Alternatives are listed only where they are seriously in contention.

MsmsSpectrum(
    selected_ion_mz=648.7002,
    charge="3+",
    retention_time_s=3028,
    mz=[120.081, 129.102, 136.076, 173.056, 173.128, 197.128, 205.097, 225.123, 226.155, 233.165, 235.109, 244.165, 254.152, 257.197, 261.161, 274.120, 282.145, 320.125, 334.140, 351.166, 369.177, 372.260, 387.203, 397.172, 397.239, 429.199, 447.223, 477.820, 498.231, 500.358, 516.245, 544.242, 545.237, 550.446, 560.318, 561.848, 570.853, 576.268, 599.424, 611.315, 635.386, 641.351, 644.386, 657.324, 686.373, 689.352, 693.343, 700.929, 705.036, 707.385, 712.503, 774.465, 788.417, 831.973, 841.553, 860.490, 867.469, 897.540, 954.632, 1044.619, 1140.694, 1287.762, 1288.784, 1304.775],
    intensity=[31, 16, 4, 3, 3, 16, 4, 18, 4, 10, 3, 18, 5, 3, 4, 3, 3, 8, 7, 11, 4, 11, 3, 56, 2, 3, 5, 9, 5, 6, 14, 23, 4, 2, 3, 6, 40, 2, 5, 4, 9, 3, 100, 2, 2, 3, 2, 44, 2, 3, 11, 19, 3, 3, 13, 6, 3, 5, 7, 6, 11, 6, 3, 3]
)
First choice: (pyro)-QLGDFLFGELELVKKPK
ID confidence: 99%
PTMs: cyclisation to pyroglutamate on the N-terminus | Theoretical neutral mass: 1943.0768 Da | Mass error: +1.0 ppm | Intensity explained: 87% | Cleavages seen: 13 of 16 | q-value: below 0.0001 | From protein: DNA polymerase I (polA, B2UNN5) | Residues the ladder does not order: Q1-L2, G8-E9, P16-K17
Peaks accounted for: 120.081 -> imm. F, 129.102 -> y(1)-18, 173.056 -> internal-GD, 197.128 -> a(2), 205.097 -> internal-FG, 225.123 -> b(2), 226.155 -> y(2)-18, 233.165 -> internal-FL-28, 244.165 -> y(2), 254.152 -> a(3), 257.197 -> internal-KK, 261.161 -> internal-FL, 282.145 -> b(3), 320.125 -> internal-GDF, 334.140 -> internal-FGE, 369.177 -> a(4), 372.260 -> y(3), 397.172 -> b(4), 429.199 -> internal-GELE, 447.223 -> internal-LFGE, 477.820 -> y(8)^2, 500.358 -> y(4), 516.245 -> a(5), 544.242 -> b(5), 561.848 -> y(10)-18^2, 570.853 -> y(10)^2, 599.424 -> y(5), 635.386 -> y(11)-18^2, 644.386 -> y(11)^2, 657.324 -> b(6), 700.929 -> y(12)^2, 712.503 -> y(6), 774.465 -> y(13)^2, 831.973 -> y(14)^2, 841.553 -> y(7), 860.490 -> y(15)^2, 954.632 -> y(8), 1140.694 -> y(10), 1287.762 -> y(11)

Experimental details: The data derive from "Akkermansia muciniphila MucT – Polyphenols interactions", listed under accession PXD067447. Sample: Akkermansia muciniphila ATCC BAA-835. The proteins underwent trypsin digestion. Precursors were fragmented using HCD; instrument: Orbitrap Exploris 480.